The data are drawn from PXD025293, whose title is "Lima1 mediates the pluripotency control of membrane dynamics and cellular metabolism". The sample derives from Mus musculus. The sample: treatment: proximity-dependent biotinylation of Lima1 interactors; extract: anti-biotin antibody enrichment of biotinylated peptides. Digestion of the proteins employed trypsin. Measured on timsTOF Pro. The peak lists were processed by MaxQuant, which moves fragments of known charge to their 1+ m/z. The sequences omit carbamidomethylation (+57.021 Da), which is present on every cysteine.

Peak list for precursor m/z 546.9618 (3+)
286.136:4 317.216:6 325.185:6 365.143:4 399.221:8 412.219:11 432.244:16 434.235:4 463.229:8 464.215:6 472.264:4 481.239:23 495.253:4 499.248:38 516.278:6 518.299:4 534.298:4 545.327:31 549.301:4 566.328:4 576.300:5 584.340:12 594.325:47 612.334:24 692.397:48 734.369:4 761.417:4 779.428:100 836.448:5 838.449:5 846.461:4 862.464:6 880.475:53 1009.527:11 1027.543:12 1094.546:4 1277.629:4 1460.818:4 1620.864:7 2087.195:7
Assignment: PQVSSIFTSFLDGLK - secure
Calculated monoisotopic mass: 1637.8665 Da
Bonds covered: 10 of 14
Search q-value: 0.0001
Taxon: Mus musculus
Observed mass: 1637.864 Da
Marked peaks:
286.136 4 internal LDG
317.216 6 y3+
325.185 6 b3+
365.143 4 n/a
399.221 8 internal LDGL
412.219 11 b4+
432.244 16 y4+
434.235 4 n/a
463.229 8 n/a
464.215 6 n/a
472.264 4 n/a
481.239 23 b5-H2O+
495.253 4 n/a
499.248 38 b5+
516.278 6 n/a
518.299 4 n/a
534.298 4 n/a
545.327 31 y5+
549.301 4 n/a
566.328 4 n/a
576.300 5 n/a
584.340 12 a6+
594.325 47 b6-H2O+
612.334 24 b6+
692.397 48 y6+
734.369 4 n/a
761.417 4 y7-H2O+
779.428 100 y7+
836.448 5 n/a
838.449 5 n/a
846.461 4 n/a
862.464 6 y8-H2O+
880.475 53 y8+
1009.527 11 y9-H2O+
1027.543 12 y9+
1094.546 4 b10+
1277.629 4 n/a
1460.818 4 n/a
1620.864 7 n/a
2087.195 7 n/a